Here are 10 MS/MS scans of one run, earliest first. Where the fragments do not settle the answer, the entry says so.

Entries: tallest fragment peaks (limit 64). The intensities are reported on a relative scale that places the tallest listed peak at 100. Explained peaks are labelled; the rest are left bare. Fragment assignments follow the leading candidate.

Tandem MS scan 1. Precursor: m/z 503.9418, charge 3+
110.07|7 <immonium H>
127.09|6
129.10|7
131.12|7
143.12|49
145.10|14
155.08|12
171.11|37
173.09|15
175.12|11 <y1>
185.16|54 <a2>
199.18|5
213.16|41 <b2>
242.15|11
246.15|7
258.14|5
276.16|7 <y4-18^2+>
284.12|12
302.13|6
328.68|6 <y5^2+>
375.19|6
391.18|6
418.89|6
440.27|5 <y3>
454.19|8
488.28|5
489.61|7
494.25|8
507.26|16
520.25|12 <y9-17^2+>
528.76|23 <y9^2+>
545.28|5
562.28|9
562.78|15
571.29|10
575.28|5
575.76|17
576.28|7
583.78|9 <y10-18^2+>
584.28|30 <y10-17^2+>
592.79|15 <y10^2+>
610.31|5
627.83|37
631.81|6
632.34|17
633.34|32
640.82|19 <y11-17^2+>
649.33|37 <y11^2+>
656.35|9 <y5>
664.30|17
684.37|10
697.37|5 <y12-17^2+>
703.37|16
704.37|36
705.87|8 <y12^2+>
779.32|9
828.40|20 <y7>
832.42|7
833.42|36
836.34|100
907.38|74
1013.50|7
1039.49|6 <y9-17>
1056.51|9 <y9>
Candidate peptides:
1. VLLQGK(+43.01)GDSEHKR, strong
Formula: C63H108N22O21 | Share of listed intensity explained: 31% | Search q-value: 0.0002

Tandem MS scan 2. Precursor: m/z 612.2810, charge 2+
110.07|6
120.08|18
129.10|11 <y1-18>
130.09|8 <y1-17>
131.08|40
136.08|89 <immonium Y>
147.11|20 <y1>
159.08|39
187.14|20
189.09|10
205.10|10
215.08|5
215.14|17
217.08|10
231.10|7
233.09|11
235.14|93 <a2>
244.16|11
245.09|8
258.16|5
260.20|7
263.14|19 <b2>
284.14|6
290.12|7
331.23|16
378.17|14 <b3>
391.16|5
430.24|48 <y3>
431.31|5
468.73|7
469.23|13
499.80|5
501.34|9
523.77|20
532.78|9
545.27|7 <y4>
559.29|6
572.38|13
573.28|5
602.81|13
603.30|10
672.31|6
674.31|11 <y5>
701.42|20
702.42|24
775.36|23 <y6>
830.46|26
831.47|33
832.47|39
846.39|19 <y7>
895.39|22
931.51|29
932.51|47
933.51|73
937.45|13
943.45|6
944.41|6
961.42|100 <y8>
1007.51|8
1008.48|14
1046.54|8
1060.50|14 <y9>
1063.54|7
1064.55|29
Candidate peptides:
1. YVDATEDPWK, very strong
Formula: C56H78N12O19 | Share of listed intensity explained: 38% | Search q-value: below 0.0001

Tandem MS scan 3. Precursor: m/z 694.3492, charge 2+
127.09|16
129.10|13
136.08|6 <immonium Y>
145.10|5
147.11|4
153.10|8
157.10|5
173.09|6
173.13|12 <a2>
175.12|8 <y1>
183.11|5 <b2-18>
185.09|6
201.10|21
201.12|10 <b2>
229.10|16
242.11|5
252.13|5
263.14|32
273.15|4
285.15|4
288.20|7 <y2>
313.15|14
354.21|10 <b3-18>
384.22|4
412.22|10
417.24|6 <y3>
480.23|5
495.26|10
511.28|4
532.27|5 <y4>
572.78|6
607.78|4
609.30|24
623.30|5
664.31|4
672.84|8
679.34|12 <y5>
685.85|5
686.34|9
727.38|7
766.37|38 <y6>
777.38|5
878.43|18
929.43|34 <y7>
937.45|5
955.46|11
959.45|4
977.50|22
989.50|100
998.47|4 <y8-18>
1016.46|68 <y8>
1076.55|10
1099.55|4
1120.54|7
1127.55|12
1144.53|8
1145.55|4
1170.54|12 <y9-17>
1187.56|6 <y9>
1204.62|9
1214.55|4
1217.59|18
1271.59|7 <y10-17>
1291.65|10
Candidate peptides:
1. VTK(+43.01)SYSFDEIR, strong
Formula: C61H94N16O21 | Share of listed intensity explained: 33% | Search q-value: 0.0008

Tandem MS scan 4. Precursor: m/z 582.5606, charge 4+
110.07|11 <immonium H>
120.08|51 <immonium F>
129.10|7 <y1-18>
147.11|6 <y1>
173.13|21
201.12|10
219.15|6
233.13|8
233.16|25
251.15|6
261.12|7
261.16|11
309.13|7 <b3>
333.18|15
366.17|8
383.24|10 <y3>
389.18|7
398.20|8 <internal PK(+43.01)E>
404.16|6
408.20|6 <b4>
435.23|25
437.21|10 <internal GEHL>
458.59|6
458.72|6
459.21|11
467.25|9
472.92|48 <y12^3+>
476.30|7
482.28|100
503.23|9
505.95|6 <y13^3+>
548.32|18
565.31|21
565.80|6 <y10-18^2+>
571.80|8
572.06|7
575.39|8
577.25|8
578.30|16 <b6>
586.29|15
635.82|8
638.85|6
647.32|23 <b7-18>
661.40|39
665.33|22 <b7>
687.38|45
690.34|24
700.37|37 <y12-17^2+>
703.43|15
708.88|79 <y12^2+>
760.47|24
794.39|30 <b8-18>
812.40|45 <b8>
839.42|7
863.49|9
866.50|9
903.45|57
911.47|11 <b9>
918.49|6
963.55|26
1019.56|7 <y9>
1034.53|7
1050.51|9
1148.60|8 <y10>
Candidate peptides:
1. NGHVGISFVPK(+43.01)ETGEHLVHVK, moderate

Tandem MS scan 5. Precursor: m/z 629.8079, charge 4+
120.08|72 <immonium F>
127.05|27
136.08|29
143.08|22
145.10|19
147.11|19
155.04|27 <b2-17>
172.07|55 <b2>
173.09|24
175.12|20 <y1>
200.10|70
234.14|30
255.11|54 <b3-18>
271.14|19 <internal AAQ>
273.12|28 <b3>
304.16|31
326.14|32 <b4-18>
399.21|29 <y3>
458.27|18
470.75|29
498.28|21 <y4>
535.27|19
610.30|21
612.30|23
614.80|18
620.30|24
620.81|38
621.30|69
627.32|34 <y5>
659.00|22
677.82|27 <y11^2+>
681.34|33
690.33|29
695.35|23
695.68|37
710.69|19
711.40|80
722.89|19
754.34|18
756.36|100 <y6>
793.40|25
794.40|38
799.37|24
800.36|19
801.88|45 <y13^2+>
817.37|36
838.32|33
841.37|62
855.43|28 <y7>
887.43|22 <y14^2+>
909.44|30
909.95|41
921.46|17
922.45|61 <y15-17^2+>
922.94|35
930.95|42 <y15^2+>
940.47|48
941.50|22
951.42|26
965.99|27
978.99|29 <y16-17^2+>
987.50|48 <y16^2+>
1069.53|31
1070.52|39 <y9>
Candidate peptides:
1. GNTAAQLSK(+43.01)TFHFNTVEEVHSR, strong
Formula: C108H166N34O36 | Share of listed intensity explained: 39% | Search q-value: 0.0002

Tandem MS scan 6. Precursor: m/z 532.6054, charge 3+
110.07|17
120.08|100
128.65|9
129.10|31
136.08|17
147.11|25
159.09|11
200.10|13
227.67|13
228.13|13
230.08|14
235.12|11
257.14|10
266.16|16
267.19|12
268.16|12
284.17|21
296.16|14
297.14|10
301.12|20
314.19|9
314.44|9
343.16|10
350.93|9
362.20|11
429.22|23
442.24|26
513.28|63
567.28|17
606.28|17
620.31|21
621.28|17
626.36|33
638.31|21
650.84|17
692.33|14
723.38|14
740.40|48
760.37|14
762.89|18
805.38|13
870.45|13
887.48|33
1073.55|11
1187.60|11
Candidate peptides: no peptide assigned

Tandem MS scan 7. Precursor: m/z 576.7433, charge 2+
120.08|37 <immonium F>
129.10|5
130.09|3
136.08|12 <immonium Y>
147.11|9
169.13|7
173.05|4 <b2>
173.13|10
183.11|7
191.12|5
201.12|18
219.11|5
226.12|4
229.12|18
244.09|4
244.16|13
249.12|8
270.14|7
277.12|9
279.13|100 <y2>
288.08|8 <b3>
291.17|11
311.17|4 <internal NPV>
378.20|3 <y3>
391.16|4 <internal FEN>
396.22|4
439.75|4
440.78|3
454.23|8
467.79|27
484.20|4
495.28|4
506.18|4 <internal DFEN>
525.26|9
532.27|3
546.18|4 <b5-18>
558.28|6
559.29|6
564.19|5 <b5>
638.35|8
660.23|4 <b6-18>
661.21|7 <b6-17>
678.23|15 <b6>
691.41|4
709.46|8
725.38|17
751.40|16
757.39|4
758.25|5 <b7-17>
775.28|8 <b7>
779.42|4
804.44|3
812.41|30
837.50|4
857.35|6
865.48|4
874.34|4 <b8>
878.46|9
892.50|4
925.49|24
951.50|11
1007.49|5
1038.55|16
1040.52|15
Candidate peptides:
1. DGDFENPVPY, very strong
Formula: C52H69N11O19 | Share of listed intensity explained: 35% | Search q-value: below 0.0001

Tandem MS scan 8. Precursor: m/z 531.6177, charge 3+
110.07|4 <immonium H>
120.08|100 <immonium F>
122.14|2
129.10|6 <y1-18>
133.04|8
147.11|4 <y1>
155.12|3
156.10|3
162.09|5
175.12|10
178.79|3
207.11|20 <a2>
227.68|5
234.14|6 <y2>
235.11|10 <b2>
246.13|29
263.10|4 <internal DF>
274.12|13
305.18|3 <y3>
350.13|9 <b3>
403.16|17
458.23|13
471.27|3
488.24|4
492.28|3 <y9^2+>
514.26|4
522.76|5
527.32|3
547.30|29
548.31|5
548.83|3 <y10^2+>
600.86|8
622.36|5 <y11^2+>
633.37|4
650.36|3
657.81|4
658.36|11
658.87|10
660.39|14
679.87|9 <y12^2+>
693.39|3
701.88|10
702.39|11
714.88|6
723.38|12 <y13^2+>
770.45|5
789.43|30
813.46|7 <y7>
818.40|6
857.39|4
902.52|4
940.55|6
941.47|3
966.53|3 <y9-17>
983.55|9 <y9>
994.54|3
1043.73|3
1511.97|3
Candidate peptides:
1. FSDFLGLHSK(+43.01)LASK, moderate

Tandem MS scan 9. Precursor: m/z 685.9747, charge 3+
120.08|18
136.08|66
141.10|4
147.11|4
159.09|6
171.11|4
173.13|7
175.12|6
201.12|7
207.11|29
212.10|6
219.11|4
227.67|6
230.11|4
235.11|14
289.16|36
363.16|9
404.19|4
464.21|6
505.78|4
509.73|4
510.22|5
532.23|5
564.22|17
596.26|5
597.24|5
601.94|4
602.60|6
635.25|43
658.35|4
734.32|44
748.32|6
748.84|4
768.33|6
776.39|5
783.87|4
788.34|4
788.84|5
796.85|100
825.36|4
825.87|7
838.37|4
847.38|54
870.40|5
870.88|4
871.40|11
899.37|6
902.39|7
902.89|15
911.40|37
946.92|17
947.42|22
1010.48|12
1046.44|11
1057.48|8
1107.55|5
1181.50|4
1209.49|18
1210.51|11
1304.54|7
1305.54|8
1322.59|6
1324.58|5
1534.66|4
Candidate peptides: no peptide assigned

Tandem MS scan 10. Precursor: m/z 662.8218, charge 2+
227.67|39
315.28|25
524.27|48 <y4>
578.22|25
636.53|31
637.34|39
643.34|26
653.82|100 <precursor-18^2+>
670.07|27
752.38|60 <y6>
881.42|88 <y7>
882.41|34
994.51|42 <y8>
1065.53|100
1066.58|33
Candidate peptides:
1. QMALEDLAMFR, strong
2. QMALEDIAMFR, very weak
Formula: C57H93N15O17S2 | Share of listed intensity explained: 47% | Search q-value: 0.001

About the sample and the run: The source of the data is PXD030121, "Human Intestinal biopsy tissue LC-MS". Sample source (organism): Homo sapiens. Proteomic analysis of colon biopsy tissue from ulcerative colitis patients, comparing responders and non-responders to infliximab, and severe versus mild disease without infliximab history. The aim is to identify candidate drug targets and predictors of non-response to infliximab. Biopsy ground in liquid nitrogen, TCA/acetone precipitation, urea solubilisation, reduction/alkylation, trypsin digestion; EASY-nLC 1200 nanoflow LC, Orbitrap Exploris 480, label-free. Recorded for this sample: material: colon biopsy tissue; clinical group: severe ulcerative colitis; treatment: none (no infliximab history). Protease used: trypsin. Instrument: Orbitrap Exploris 480, HCD.